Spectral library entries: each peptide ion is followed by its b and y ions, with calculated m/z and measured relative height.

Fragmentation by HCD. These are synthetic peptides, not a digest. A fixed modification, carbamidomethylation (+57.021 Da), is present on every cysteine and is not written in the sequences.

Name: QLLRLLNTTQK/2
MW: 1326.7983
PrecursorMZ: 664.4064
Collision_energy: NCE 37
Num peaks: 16
147.113 100 y1
242.150 29 b2
275.171 27 y2
355.234 5 b3
376.219 26 y3
511.335 30 b4
591.310 6 y5
624.419 18 b5
704.394 5 y6
737.503 45 b6
851.546 68 b7
952.594 30 b8
1053.641 52 b9
1086.663 15 y9
1181.700 29 b10
1199.747 17 y10

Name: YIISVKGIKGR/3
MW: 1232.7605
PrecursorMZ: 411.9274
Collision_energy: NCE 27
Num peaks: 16
175.119 3 y1
232.140 2 y2
265.674 1 y5²⁺
277.155 9 b2
329.722 7 y6²⁺
360.235 2 y3
379.256 6 y7²⁺
422.772 30 y8²⁺
473.319 1 y4
479.314 100 y9²⁺
530.332 17 b10²⁺
530.341 17 y5
535.856 19 y10²⁺
658.436 9 y6
757.504 2 y7
844.536 4 y8

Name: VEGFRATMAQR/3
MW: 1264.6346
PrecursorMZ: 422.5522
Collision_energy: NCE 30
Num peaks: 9
175.119 15 y1
229.118 6 b2
374.215 5 y3
490.758 3 y8²⁺
505.255 5 y4
519.269 100 y9²⁺
583.790 80 y10²⁺
606.303 4 y5
677.340 9 y6

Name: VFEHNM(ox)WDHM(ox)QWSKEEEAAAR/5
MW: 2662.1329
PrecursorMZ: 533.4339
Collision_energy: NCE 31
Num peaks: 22
175.119 31 y1
246.156 31 y2
247.144 6 b2
259.140 3 y5²⁺
317.193 59 y3
388.230 100 y4
452.230 19 y8²⁺
495.746 22 y9²⁺
517.273 77 y5
530.244 21 y13³⁺
588.786 28 y10²⁺
646.315 87 y6
652.815 16 y11²⁺
679.625 7 y16³⁺
717.639 26 y17³⁺
726.333 24 y12²⁺
763.325 36 y18³⁺
775.358 73 y7
794.862 13 y13²⁺
903.453 14 y8
990.485 13 y9
1176.564 7 y10

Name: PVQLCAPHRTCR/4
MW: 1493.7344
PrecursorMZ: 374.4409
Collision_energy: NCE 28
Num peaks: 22
175.119 3 y1
197.128 10 b2
243.791 1 y5³⁺
276.142 8 y6³⁺
296.653 2 y4²⁺
299.821 1 y7³⁺
325.187 22 b3
353.164 2 y8³⁺
365.182 13 y5²⁺
390.859 1 y9³⁺
413.709 100 y6²⁺
436.197 2 y3
438.271 11 b4
449.227 36 y7²⁺
466.568 1 y11³⁺
529.243 34 y8²⁺
585.785 23 y9²⁺
592.298 1 y4
598.302 2 b5
649.814 8 y10²⁺
669.339 1 b6
826.410 1 y6

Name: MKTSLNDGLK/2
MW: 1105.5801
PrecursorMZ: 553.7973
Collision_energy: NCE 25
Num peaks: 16
147.113 6 y1
260.143 40 b2
260.197 1 y2
317.218 11 y3
361.190 8 b3
432.245 1 y4
448.222 1 b4
488.277 24 y9²⁺
546.288 7 y5
561.307 2 b5
659.372 5 y6
746.404 22 y7
790.376 5 b7
847.452 100 y8
960.482 3 b9
975.547 7 y9